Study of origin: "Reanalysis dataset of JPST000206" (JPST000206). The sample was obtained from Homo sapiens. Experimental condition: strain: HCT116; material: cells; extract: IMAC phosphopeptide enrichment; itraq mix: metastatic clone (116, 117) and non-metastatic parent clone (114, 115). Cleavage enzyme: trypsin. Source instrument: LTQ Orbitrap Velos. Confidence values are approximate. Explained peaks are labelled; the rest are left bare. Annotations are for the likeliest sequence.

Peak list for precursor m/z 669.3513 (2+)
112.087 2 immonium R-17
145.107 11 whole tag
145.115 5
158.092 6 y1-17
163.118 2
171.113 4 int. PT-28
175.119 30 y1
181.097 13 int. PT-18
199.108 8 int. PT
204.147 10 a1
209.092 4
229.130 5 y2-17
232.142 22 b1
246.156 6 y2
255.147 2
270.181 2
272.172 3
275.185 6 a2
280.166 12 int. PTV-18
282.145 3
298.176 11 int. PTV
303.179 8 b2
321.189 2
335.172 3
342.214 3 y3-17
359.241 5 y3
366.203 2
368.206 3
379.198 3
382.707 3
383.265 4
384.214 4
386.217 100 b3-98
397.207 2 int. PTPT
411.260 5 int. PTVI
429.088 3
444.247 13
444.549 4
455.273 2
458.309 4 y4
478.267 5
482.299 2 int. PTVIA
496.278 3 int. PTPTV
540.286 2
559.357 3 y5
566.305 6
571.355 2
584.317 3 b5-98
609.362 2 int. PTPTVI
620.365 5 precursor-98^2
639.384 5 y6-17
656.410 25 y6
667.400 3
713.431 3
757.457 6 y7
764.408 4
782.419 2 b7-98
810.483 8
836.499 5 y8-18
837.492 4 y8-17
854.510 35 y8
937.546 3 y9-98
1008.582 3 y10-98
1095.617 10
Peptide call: [+144.1021]-SAT[+79.9663]PTPTVIAR
Probability correct: 99%
Alternatives: -
Modifications: an iTRAQ 4-plex tag on the N-terminus and phosphorylation on T3
Share of listed intensity explained: 78%
Cleavages seen: 10 of 10
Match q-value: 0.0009
Protein match: Zinc finger protein 516 (ZNF516, Q92618)
Position in protein: 928-938
Organism: Homo sapiens
Residues the ladder does not order: none